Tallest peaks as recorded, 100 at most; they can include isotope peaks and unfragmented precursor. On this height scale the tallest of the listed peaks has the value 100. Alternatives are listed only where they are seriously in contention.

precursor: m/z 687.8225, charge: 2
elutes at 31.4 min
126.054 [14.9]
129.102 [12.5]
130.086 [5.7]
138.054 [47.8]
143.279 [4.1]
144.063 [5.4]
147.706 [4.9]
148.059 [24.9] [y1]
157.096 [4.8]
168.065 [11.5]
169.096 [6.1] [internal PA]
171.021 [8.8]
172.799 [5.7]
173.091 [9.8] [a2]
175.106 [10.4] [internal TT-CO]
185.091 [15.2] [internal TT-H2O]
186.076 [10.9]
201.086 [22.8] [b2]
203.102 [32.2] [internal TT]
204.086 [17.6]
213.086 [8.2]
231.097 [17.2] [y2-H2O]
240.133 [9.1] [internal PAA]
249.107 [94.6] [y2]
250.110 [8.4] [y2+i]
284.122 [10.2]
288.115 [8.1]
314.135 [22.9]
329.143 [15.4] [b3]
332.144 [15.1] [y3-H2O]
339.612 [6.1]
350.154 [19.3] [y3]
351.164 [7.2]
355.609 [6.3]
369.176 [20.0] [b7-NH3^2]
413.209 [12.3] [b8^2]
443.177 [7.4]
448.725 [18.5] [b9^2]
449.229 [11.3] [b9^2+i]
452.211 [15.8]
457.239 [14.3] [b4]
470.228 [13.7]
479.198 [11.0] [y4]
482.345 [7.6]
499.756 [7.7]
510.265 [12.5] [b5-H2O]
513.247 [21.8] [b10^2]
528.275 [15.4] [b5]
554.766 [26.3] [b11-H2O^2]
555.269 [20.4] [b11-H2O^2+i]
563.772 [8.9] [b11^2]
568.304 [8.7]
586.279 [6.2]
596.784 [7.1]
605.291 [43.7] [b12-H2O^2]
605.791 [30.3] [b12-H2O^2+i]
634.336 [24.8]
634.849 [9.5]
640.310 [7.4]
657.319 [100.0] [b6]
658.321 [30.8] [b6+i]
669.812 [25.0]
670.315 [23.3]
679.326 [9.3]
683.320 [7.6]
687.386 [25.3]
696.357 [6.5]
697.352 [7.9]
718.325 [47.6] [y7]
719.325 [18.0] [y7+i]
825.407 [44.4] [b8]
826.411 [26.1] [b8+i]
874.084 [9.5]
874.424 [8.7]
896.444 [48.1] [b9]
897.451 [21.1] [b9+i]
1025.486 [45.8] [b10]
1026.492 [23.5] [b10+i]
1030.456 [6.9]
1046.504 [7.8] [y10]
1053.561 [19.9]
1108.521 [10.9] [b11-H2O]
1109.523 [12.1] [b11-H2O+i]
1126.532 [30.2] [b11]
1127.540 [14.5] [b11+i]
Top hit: AEQKAEPAAETTE
Conf.: confident
Modifications: none
Precursor error: -0.4 ppm
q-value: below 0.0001
Organism: Enterocloster citroniae

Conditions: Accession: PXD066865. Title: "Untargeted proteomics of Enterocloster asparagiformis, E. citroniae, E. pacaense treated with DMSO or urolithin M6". Recorded for this sample: material: cell lysate; treatment: vehicle (DMSO); time: 4 h. Digest: trypsin. Instrument for these spectra: Orbitrap Fusion.